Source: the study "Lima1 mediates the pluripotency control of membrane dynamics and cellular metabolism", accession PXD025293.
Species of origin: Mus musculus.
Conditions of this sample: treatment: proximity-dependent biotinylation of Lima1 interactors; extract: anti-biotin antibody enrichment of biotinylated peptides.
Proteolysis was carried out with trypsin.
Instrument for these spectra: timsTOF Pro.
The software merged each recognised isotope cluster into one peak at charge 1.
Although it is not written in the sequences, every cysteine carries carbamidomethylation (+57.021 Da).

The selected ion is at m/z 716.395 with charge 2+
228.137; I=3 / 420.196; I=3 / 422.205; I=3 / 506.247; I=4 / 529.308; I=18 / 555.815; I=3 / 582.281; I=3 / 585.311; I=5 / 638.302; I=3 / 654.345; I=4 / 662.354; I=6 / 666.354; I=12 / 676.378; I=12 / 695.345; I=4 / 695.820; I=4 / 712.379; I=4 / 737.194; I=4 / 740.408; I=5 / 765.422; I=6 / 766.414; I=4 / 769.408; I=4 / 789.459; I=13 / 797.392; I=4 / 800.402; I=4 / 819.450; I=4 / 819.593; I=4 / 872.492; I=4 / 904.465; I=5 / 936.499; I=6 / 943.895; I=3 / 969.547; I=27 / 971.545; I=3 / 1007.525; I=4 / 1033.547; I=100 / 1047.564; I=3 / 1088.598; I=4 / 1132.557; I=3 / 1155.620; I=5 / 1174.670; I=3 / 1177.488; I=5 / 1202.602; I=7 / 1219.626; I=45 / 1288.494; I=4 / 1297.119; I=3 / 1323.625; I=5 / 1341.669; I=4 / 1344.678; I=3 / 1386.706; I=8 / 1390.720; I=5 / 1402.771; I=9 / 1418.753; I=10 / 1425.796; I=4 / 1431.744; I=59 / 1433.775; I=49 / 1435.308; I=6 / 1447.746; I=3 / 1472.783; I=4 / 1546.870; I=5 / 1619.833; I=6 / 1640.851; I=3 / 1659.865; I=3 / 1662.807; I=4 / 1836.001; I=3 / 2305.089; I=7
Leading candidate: VLWPM(ox)LFPVASR
Conf.: 99%
Not ruled out: none
PTMs: oxidation on M5; Monoisotopic mass: 1430.7744 Da; Backbone bonds with an ion: 6 of 11; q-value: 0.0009
What each peak is: 529.308 -> y5; 676.378 -> y6; 789.459 -> y7; 936.499 -> y8; 1033.547 -> y9; 1219.626 -> y10; 872.492 -> y8-64; 969.547 -> y9-64; 1202.602 -> y10-17